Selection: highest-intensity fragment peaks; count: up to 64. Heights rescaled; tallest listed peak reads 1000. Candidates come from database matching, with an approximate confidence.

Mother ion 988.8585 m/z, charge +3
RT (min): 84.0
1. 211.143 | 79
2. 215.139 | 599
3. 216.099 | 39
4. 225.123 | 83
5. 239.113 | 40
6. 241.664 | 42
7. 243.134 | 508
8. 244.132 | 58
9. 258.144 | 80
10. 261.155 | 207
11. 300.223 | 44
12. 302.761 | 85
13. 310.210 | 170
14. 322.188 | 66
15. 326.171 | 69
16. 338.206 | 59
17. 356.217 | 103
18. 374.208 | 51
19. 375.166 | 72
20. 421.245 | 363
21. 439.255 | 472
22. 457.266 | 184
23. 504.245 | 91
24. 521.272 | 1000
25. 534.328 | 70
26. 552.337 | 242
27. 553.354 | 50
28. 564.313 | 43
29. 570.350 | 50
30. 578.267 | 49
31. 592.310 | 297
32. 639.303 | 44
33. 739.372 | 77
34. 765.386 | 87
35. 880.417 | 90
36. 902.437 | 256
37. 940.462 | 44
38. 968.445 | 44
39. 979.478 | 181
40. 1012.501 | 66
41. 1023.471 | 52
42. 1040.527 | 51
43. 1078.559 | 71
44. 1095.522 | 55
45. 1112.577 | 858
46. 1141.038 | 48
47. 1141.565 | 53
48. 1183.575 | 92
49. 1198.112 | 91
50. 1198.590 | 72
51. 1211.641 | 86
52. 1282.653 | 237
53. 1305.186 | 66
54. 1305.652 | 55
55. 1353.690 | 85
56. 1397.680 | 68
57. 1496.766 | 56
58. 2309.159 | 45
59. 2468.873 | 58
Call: ELITILEQ[Deamidated]SMLTHTAAVPIYFAPYNK
ID confidence: low
Alternative assignments: ELITILEQSMLTHTAAVPIYFAPYNK isolated at M+1 [very low]
A deamidated peptide is hard to tell from a heavier isotope of the unmodified one.
Annotation (best match):
211.143  internal-PI
215.139  a2
225.123  b2-H2O
239.113  internal-TH
243.134  b2
244.132  y2-NH3
261.155  y2
310.210  internal-VPI
338.206  b3-H2O
356.217  b3
374.208  internal-PIY
375.166  internal-PYN
439.255  b4-H2O
457.266  b4
504.245  y4-NH3
521.272  y4
552.337  b5-H2O
570.350  b5
592.310  y5
739.372  y6
902.437  y7
1012.501  y18++
1112.577  y9
1141.565  y20++
1198.112  y21++
1211.641  y10
1305.186  y23++

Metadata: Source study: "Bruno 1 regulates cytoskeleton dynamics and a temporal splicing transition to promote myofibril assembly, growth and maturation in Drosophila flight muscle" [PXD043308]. The sample analysed here came from Drosophila melanogaster. Experimental condition: material: flight muscle. For digestion, trypsin was used. Setup: Q Exactive HF, HCD.